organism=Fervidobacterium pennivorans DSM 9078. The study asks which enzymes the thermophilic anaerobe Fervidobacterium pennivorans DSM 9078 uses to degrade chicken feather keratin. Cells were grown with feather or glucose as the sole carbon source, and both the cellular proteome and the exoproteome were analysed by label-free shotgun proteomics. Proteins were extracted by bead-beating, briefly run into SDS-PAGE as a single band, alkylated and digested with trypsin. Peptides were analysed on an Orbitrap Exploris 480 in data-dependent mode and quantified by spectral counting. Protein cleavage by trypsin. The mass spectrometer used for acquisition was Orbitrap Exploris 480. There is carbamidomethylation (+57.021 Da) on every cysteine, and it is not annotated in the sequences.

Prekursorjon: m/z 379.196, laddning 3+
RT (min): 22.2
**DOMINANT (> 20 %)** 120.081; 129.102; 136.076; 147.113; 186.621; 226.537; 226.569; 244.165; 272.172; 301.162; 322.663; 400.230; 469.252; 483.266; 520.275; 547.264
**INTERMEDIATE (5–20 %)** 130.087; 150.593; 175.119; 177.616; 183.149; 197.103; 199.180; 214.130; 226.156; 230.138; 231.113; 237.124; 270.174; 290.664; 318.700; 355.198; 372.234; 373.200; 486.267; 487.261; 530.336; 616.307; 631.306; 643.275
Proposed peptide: GRSVSEFEPK
Confidence in the match: 99%
Alternatives: n/a
PTMs: none
Theoretical neutral mass: 1134.5669 Da
Matched intensity: 55%
Source protein: ABC-type dipeptide transport system, periplasmic component (Ferpe_0761, H9UBI5)
Position in protein: 62-71
Taxon: Fervidobacterium pennivorans
Observed mass: 1134.566 Da
Peak annotations: y1 147.113; y2 244.165; y4 520.275; b2 214.130; b3 301.162; b4 400.230; b5 487.261; b6 616.307; y1-H2O 129.102; y1-NH3 130.087; y2-H2O 226.156; y3-H2O 355.198; y5-H2O 631.306; b2-NH3 197.103; b5-H2O 469.252; a4 372.234; immonium F 120.081